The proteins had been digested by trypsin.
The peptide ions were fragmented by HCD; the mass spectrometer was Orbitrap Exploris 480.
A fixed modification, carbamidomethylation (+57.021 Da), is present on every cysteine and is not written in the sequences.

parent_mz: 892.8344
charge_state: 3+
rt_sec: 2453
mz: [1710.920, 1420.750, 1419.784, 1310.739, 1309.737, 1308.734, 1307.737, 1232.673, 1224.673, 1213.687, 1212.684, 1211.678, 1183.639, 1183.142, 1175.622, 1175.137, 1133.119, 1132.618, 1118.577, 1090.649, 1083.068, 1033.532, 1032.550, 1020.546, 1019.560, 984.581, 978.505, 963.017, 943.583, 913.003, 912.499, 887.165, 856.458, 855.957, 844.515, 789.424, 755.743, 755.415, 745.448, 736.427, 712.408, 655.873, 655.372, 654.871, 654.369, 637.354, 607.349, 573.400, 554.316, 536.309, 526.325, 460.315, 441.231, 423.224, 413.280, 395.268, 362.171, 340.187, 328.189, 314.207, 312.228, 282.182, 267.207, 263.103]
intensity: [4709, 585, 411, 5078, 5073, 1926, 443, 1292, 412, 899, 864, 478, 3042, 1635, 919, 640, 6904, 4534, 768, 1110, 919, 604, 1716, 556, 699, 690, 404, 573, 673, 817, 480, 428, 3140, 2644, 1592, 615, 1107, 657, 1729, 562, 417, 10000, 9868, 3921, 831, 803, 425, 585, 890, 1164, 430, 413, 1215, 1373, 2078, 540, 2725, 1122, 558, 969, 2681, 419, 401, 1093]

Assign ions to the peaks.
y21^2+i	1133.119
y16	1710.920
y21^2	1132.618
y16^2+i	856.458
y22^2+i	1183.639
DVF internal	362.171
b3	312.228
y16^2	855.957
b4	413.280
y7	745.448
y22^2	1183.142
y8	844.515
y23^2	1232.673
PEL internal	340.187
y10	1090.649
LVT internal	314.207
PELTI internal	554.316
y17^2+i	913.003
y19^2	1019.560
y9	943.583
y5	573.400
y18^2	963.017
b4-18	395.268
y17^2	912.499
precursor-17^3	887.165
y4	460.315
y13	1419.784

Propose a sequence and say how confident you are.
VLVTPELTIPGHDDVFVVGDLSLLK [0.99]

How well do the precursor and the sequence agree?
The mass error is +1.0 ppm, as the calculated m/z is 892.8335.